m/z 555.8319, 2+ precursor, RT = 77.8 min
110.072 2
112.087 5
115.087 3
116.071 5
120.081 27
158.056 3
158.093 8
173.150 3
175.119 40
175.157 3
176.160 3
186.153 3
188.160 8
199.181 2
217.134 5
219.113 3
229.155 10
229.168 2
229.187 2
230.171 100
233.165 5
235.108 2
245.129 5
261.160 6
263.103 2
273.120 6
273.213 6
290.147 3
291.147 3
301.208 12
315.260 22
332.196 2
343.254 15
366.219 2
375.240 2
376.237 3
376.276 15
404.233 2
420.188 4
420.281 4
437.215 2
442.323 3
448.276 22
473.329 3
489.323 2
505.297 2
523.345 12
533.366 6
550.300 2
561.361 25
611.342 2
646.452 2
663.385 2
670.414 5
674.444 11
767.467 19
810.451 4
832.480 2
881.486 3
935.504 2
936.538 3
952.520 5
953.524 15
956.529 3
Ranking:
  (tmt)-AFLLFDR: almost certain
Formula: C51[13C]4H84N11[15N]O12
Bonds covered: 6 of 6
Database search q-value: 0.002
Termini: one end was not made by the enzyme
Fragment matches:
110.072 2 ?
112.087 5 R-NH3 immonium
115.087 3 ?
116.071 5 ?
120.081 27 F immonium
158.056 3 ?
158.093 8 y1-NH3
173.150 3 ?
175.119 40 y1
175.157 3 ?
176.160 3 ?
186.153 3 ?
188.160 8 ?
199.181 2 ?
217.134 5 ?
219.113 3 ?
229.155 10 ?
229.168 2 ?
229.187 2 ?
230.171 100 intact tag
233.165 5 ?
235.108 2 ?
245.129 5 ?
261.160 6 ?
263.103 2 ?
273.120 6 y2-NH3
273.213 6 a1
290.147 3 y2
291.147 3 ?
301.208 12 b1
315.260 22 ?
332.196 2 y5²⁺
343.254 15 ?
366.219 2 ?
375.240 2 ?
376.237 3 ?
376.276 15 ?
404.233 2 ?
420.188 4 y3-NH3
420.281 4 a2
437.215 2 y3
442.323 3 ?
448.276 22 b2
473.329 3 ?
489.323 2 ?
505.297 2 ?
523.345 12 ?
533.366 6 a3
550.300 2 y4
561.361 25 b3
611.342 2 ?
646.452 2 a4
663.385 2 y5
670.414 5 ?
674.444 11 b4
767.467 19 ?
810.451 4 y6
832.480 2 ?
881.486 3 ?
935.504 2 ?
936.538 3 b6
952.520 5 ?
953.524 15 ?
956.529 3 ?

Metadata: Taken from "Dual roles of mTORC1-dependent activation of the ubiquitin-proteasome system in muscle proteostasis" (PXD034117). Source species: Mus musculus. Conditions of this sample: material: skeletal muscle. The sample was digested using trypsin. Acquired on Q Exactive HF.